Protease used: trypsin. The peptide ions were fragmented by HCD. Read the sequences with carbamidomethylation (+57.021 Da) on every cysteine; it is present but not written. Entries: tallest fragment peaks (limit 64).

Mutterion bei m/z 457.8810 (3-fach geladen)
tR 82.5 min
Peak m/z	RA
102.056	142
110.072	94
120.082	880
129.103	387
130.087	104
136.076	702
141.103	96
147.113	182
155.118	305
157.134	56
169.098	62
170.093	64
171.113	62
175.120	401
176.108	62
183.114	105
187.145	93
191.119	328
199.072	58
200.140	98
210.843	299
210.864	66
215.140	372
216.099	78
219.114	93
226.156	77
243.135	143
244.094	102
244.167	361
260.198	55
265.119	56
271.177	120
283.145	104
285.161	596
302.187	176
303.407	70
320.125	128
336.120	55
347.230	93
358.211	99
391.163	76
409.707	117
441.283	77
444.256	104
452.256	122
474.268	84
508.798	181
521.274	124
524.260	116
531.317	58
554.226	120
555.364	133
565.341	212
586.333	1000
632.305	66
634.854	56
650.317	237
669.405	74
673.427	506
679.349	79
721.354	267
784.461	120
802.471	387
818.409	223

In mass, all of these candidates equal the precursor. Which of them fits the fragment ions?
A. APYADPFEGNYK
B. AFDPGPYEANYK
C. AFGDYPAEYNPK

C. Compare the matched b and y ions: 2 for A, 2 for B and 11 for C.

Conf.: 0.99
Annotated peaks: 120.082 [immonium F], 136.076 [immonium Y], 129.103 [y1-H2O], 244.167 [y2], 191.119 [a2], 721.354 [y6], 650.317 [y5], 818.409 [y7], 147.113 [y1], 102.056 [immonium E], 320.125 [internal FGD], 521.274 [y4], 554.226 [b5], 409.707 [y7++], 130.087 [y1-NH3], 358.211 [y3], 219.114 [b2], 226.156 [y2-H2O], 391.163 [b4], 632.305 [y5-H2O], 336.120 [internal GDY]